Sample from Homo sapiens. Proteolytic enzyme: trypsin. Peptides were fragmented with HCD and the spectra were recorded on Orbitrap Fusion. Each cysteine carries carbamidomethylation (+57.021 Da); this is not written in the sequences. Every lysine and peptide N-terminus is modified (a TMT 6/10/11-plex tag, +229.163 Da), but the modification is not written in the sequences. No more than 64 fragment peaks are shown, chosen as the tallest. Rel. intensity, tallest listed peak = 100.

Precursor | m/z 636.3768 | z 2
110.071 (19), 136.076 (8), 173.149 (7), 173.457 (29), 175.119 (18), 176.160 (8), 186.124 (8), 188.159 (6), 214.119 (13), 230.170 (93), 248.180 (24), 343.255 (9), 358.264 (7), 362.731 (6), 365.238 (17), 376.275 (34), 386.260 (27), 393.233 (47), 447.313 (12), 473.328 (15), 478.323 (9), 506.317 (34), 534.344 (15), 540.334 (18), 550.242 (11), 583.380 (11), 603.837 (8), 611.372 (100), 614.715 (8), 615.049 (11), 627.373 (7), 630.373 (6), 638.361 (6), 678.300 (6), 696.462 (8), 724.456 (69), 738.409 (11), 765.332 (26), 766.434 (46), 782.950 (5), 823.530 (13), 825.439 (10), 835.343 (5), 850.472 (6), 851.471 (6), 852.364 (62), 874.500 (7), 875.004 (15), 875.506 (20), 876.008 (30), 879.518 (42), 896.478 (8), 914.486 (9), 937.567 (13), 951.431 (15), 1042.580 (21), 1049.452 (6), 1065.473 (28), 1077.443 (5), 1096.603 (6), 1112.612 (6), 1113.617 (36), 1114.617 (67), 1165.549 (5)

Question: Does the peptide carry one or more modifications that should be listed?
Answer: None.

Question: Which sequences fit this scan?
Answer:
  YIMTSAK: 95%

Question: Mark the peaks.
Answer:
136.076: Y immonium
230.170: intact tag
358.264: y1-18
365.238: a1
376.275: y1
393.233: b1
447.313: y2
478.323: a2
506.317: b2
534.344: y3
627.373: prec-18^2
738.409: b4
766.434: y5
825.439: b5
879.518: y6
896.478: b6

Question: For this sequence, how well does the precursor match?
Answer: The m/z should be 636.3753 in theory, so the error is +2.3 ppm.

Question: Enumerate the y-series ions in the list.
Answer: y1, y2, y3, y5 and y6.